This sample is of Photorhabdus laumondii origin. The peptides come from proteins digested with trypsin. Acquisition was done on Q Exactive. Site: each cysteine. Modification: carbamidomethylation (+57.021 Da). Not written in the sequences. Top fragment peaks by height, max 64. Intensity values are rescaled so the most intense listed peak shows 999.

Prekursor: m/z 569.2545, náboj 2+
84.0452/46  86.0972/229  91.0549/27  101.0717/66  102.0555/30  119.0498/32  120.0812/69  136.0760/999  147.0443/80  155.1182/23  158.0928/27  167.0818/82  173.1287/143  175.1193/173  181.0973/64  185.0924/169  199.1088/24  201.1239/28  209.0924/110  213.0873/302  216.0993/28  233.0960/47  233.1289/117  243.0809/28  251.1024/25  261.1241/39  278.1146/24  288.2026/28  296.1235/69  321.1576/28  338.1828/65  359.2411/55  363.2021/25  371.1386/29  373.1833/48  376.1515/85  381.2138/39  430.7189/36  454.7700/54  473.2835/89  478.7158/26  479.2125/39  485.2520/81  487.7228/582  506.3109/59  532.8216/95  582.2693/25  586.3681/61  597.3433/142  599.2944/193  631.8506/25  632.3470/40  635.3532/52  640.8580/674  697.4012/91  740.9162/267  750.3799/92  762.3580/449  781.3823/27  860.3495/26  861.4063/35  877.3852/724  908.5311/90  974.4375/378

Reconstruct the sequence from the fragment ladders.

The 2+ precursor at m/z 569.2545 corresponds to a neutral mass of 1136.494 Da.

y ions, from the C-terminus, starting at water plus a proton (19.018):
y1 175.1193: +156.1015 = R
y2 338.1828: +163.0635 = Y
y3 485.2520: +147.0692 = F
y4 599.2944: +114.0424 = N
y5 762.3580: +163.0636 = Y
y6 877.3852: +115.0272 = D
y7 974.4375: +97.0523 = P
End of the y ladder to MH+: 163.06 = Y

The b-ion series, read from the N-terminus, with a start of 1.007 (one proton):
b2 261.1241: +260.1168 = a gap that fits L/I + M(+15.99), or P + Y (order open)
b3 376.1515: +115.0274 = D

The peptide matched here is YPDYNFYR; its mass is calculated as 1136.493 Da.

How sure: 0.99
Interpreted peaks: [(136.0760, "imm. Y"), (877.3852, "y6"), (487.7228, "y7²⁺"), (762.3580, "y5"), (974.4375, "y7"), (213.0873, "PD internal"), (599.2944, "y4"), (175.1193, "y1"), (185.0924, "PD-CO internal"), (233.1289, "a2"), (376.1515, "b3"), (485.2520, "y3"), (120.0812, "imm. F"), (338.1828, "y2"), (479.2125, "y7-NH3²⁺"), (261.1241, "b2"), (321.1576, "y2-NH3"), (158.0928, "y1-NH3"), (478.7158, "y7-H2O²⁺"), (582.2693, "y4-NH3"), (278.1146, "YN internal")]